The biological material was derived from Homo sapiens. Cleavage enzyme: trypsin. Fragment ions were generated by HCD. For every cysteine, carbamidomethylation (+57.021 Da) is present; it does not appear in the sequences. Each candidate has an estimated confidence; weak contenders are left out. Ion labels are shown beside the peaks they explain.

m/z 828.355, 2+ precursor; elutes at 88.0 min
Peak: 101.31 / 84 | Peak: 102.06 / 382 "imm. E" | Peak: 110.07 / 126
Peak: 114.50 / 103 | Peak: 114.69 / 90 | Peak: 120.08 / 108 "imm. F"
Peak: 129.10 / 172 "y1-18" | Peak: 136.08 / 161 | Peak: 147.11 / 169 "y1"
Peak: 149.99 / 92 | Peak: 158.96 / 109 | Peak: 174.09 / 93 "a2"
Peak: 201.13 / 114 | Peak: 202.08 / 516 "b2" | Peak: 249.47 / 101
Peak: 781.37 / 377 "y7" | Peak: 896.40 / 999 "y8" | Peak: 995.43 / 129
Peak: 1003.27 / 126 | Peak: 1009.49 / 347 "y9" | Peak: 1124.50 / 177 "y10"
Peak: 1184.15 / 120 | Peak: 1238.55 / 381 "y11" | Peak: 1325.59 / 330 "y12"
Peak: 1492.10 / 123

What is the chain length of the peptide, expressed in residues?
Number of residues: 15.

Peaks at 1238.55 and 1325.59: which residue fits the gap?
Observed difference: 87.04. Matching residue: serine (S). Residue mass: 87.03.

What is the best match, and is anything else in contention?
{"NSESNDLN(+0.98)GLDDSFK": 0.99}

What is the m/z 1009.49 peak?
The signal at m/z 1009.49 is annotated y9: the last 9 residues (LNGLDDSFK), charge 1+.

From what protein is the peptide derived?
Rotatin (RTTN, Q86VV8), residues 1514 to 1528.

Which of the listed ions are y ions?
y1, y7, y8, y9, y10, y11 and y12.

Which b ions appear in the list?
b2.